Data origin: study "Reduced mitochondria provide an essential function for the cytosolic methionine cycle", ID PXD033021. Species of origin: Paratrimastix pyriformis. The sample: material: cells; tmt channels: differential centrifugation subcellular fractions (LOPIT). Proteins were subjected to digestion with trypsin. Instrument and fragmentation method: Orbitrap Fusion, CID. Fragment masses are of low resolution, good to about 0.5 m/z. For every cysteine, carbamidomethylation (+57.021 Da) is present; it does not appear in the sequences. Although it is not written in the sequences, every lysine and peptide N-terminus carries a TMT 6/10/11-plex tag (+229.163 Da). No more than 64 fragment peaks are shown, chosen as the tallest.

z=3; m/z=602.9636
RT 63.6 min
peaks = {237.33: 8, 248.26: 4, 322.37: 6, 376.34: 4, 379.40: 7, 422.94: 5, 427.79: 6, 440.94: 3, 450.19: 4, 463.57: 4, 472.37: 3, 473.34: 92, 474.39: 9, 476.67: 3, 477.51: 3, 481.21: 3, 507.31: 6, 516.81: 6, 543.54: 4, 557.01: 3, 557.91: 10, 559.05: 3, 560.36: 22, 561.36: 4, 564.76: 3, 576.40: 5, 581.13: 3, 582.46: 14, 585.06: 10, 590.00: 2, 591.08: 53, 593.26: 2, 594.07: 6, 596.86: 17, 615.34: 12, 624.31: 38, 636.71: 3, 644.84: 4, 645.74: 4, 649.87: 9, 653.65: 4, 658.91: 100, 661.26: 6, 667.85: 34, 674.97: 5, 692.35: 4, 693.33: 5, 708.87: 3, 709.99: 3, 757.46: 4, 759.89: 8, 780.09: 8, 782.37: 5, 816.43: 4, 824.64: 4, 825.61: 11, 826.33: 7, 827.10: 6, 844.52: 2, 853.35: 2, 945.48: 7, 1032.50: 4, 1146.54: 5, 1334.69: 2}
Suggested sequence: YDNCYSNTSPK
Confidence: 0.99
Close rivals: none close
Mods: only the fixed ones
Theoretical neutral mass: 1805.8660 Da
Error: +1.6 ppm
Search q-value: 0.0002
Organism: Paratrimastix pyriformis
Interpreted peaks: 237.33 y2 2+, 376.34 y1, 473.34 y2, 474.39 y2 isotope, 516.81 b6 2+, 560.36 y3, 561.36 y3 isotope, 593.26 y8 2+, 615.34 b8-H2O 2+, 624.31 b8 2+, 658.91 b9-H2O 2+, 667.85 b9 2+, 782.37 b4, 945.48 b5, 1032.50 b6, 1146.54 b7, 1334.69 b9